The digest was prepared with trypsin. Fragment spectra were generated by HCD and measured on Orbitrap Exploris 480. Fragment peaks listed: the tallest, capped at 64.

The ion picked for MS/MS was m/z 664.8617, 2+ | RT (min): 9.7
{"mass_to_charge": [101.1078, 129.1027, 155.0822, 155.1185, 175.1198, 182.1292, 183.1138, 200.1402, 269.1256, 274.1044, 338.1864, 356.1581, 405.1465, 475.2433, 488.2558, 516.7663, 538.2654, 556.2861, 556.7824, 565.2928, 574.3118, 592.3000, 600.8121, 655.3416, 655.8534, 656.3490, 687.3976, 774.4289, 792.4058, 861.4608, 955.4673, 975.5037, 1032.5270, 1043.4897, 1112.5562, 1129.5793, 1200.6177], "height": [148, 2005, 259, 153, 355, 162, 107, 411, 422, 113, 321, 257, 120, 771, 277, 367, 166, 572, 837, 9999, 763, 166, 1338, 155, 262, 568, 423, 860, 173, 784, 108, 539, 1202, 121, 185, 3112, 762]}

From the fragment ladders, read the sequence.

The precursor ion at m/z 664.8617 carries charge 2+, so its neutral mass is 1327.709 Da.

y ions in order from the C-terminus, measured from water plus a proton (19.018):
y1 175.1198: +156.1020 = R
y2 338.1864: +163.0666 = Y
y3 475.2433: +137.0569 = H
y4 574.3118: +99.0685 = V
y5 687.3976: +113.0858 = L/I
y6 774.4289: +87.0313 = S
y7 861.4608: +87.0319 = S
y8 975.5037: +114.0429 = N
y9 1032.5270: +57.0233 = G
y10 1129.5793: +97.0523 = P
y11 1200.6177: +71.0384 = A
The whole peptide (MH+) lies 128.10 above the last y ion, matching K

The peptide assignment is KAPGNSSIVHYR, for which the calculated mass is 1327.700 Da. The steps do not tell L from I, so the letters chosen there are not shown by the ladders.

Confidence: 0.99
Ion assignments:
mz,ion
175.1198,y1
338.1864,y2
475.2433,y3
574.3118,y4
687.3976,y5
774.4289,y6
861.4608,y7
975.5037,y8
488.2558,y8 2+
1032.5270,y9
516.7663,y9 2+
1129.5793,y10
565.2928,y10 2+
1200.6177,y11
600.8121,y11 2+
200.1402,b2
1112.5562,y10-NH3
556.2861,y10-H2O 2+
556.7824,y10-NH3 2+
592.3000,y11-NH3 2+
182.1292,b2-H2O
183.1138,b2-NH3
538.2654,b6-NH3
101.1078,a1
655.8534,precursor-H2O 2+
656.3490,precursor-NH3 2+
155.0822,int(PG)
269.1256,int(PGN)
356.1581,int(PGNS)